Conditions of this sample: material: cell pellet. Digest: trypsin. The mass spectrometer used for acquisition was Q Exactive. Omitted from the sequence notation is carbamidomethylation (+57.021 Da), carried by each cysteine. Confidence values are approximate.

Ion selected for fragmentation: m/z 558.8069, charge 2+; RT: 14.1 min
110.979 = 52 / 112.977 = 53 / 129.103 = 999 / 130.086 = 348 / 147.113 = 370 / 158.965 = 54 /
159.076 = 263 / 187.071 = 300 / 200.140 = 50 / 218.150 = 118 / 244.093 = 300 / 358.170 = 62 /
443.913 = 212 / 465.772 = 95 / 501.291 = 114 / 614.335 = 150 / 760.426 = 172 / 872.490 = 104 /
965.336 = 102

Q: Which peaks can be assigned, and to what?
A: 147.11 = y1 +K, 218.15 = y2 +A, 760.43 = y7, 465.77 = y9 2+ +GI, 501.29 = y10 2+ +A, 187.07 = b2 +DA, 244.09 = b3 +G, 129.10 = y1-H2O, 130.09 = y1-NH3, 200.14 = y2-H2O, 159.08 = a2, 358.17 = internal TNAA

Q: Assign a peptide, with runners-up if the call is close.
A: DAGIKQTNAAK 99%